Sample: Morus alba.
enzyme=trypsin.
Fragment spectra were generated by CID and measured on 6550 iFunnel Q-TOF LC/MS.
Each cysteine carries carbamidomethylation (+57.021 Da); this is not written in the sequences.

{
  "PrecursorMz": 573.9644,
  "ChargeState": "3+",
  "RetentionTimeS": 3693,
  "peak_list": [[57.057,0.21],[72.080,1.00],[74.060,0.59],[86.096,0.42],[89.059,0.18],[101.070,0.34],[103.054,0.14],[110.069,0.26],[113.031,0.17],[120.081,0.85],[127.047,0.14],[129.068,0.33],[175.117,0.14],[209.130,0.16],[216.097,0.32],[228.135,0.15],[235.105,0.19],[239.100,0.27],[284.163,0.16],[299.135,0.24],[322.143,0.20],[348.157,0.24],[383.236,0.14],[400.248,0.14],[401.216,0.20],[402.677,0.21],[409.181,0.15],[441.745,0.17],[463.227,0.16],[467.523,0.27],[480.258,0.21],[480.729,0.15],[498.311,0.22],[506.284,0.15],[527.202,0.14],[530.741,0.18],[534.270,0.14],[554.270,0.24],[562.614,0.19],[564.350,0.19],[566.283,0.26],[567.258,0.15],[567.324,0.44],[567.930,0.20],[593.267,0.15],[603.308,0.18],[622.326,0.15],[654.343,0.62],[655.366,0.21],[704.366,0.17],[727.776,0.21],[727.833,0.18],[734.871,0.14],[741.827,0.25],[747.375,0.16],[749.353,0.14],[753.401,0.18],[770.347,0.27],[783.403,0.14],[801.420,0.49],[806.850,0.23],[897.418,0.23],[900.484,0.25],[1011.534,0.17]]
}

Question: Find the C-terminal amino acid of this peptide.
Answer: K, lysine.

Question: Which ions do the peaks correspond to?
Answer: 74.06 (y1++ +K), 383.24 (y3 +HV), 567.32 (y5 +PS), 284.16 (y5++), 801.42 (y7 +FS), 401.22 (y7++), 900.48 (y8 +V), 216.10 (b2 +TN), 593.27 (b5 +TEF), 783.40 (y7-H2O), 441.75 (y8-H2O++), 1011.53 (y9-NH3), 299.14 (b3-H2O), 409.18 (int SPSH), 72.08 (imm. V), 101.07 (imm. Q), 110.07 (imm. H), 120.08 (imm. F)

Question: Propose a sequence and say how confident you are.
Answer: TNTEFVQVFSPSHVK
Confidence: firm, 99%

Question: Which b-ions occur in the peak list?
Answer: b2 and b5.

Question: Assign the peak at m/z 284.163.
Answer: That peak, m/z 284.163, is y5++: the last 5 residues (PSHVK), charge 2+.